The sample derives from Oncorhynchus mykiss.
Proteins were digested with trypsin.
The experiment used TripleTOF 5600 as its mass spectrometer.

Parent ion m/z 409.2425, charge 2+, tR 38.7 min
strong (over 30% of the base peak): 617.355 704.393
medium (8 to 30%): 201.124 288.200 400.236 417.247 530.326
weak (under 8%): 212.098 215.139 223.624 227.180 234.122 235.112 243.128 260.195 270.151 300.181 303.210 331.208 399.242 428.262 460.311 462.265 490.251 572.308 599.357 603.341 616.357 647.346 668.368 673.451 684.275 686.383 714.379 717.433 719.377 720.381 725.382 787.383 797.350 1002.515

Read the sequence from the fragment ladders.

The precursor m/z of 409.2425 at charge 2+ translates to a neutral mass of 816.470 Da.

y ladder, starting at 19.018 for water plus a proton, read from the C-terminus:
y2 288.200: +269.182 = a gap that may be L/I + R (this step gives no order)
y3 417.247: +129.047 = E
y4 530.326: +113.079 = L/I
y5 617.355: +87.029 = S
y6 704.393: +87.038 = S
From the last y ion up to MH+: 113.08 = L/I

Reading, N- to C-terminus: LSSLE[269.182 Da] (unresolved stretches are given as masses). Leu and Ile weigh the same, so both are written L.

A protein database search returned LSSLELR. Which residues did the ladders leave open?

LR accounts for the 269.182 gap (calc. 269.185).
The peptide's calculated mass is 816.471 Da.

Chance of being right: 98%
Peak labels: 704.393 y(6); 617.355 y(5); 417.247 y(3); 288.200 y(2); 530.326 y(4); 201.124 b(2); 400.236 prec-H2O^2+; 686.383 y(6)-H2O; 300.181 y(5)-H2O^2+; 399.242 y(3)-H2O; 599.357 y(5)-H2O